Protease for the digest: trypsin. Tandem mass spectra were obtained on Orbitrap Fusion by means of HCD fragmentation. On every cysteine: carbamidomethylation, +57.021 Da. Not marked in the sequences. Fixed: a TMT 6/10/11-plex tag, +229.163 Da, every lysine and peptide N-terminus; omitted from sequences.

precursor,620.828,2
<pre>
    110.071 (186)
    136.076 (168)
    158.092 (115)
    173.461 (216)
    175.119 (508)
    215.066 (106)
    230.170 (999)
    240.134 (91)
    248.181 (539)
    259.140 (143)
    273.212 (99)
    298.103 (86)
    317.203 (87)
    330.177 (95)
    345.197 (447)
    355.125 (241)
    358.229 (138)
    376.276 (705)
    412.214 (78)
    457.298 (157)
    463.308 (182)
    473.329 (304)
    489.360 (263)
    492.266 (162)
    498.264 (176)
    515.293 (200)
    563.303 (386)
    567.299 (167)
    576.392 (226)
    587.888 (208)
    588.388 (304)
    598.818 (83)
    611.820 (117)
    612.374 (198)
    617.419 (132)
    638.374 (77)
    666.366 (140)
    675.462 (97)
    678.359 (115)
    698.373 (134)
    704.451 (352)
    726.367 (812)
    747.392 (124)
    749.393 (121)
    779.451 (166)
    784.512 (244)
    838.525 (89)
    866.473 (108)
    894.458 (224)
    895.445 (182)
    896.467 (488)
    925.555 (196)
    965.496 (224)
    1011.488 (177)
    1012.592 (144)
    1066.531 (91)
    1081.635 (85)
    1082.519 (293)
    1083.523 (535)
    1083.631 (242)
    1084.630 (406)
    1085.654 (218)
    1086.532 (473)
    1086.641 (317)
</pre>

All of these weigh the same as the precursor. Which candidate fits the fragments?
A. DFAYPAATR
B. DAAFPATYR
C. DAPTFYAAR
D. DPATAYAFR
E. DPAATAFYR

Selected: A, DFAYPAATR.

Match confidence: confident
Annotated peaks:
mz,ion
136.08,imm. Y
158.09,y(1)-NH3
175.12,y(1)
230.17,cleaved tag
240.13,internal-PAA
259.14,y(2)-NH3
317.20,a(1)
330.18,y(3)-NH3
345.20,b(1)
492.27,b(2)
498.26,y(5)-NH3
515.29,y(5)
563.30,b(3)
611.82,p-H2O(2+)
678.36,y(6)
698.37,a(4)
726.37,b(4)
749.39,y(7)
894.46,b(6)
896.47,y(8)
965.50,b(7)
1066.53,b(8)
Likely co-fragmented peptide: SSYVLSK [z=2] - y(1) 376.28, y(2) 463.31, b(3) 567.30, y(3) 576.39, b(4) 666.37, y(4) 675.46, b(5) 779.45, y(5) 838.53, y(6) 925.56